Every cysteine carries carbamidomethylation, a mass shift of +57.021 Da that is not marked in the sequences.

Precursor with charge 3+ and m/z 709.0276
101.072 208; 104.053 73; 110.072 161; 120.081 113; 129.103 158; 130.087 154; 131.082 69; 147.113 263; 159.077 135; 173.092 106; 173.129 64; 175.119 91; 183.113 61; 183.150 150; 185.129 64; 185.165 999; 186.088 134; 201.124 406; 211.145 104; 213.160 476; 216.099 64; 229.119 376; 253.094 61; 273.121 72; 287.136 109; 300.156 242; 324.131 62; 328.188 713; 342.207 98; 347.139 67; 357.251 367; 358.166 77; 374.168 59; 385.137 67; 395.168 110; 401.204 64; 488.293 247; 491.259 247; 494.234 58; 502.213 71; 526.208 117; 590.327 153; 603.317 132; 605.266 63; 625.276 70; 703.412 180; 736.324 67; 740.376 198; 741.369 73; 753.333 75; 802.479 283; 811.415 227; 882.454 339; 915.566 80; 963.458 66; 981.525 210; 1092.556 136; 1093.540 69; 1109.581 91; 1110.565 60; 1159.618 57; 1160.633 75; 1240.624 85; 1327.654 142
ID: VLDLATGQSMQVAAHDMPIK
Confidence in the match: 99%
Modified residues: none
Molecular formula: C91H153N25O29S2
Monoisotopic mass: 2124.0707 Da
Bond coverage: 13 of 19
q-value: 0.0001
From protein: Poly(A)+ RNA export protein (NCU04288, Q7S7P1)
Residues: 104-123
Neutral mass: 2124.061 Da
Order not fixed by the main ion series: V1-L2, L4-Q8, P18-I19
Matched peaks: y1 at 147.113, y3 at 357.251, y4 at 488.293, y5 at 603.317, y6 at 740.376, y7 at 811.415, y8 at 882.454, y9 at 981.525, y9 2+ at 491.259, y10 at 1109.581, y11 at 1240.624, y12 at 1327.654, b2 at 213.160, b3 at 328.188, y1-H2O at 129.103, y1-NH3 at 130.087, y10-NH3 at 1092.556, a2 at 185.165, int. TG-CO at 131.082, int. TG at 159.077, int. AT at 173.092, int. PI-CO at 183.150, int. LA at 185.129, int. GQ at 186.088, int. LD-CO at 201.124, int. PI at 211.145, int. QS at 216.099, int. LD at 229.119, int. HD at 253.094, int. GQS at 273.121, int. TGQ at 287.136, int. DLA at 300.156, int. AHD at 324.131, int. QSM at 347.139, int. TGQS at 374.168, int. AAHD at 395.168, int. DLAT at 401.204, imm. Q at 101.072, imm. M at 104.053, imm. H at 110.072

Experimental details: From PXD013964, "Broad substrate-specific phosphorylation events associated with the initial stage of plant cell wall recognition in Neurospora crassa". The sample analysed here came from Neurospora crassa. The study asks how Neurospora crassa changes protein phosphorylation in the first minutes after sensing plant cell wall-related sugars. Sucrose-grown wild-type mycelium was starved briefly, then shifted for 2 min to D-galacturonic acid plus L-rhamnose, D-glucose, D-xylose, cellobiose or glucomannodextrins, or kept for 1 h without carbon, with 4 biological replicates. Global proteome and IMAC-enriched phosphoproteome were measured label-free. Sample details: strain: FGSC 2489; genotype: wild type; medium: Vogel's salts, pre-grown on 2% sucrose; treatment: D-xylose; dose: 2 mM; time: 2 minute. Proteolysis was carried out with trypsin. The instrument in this experiment was Q Exactive.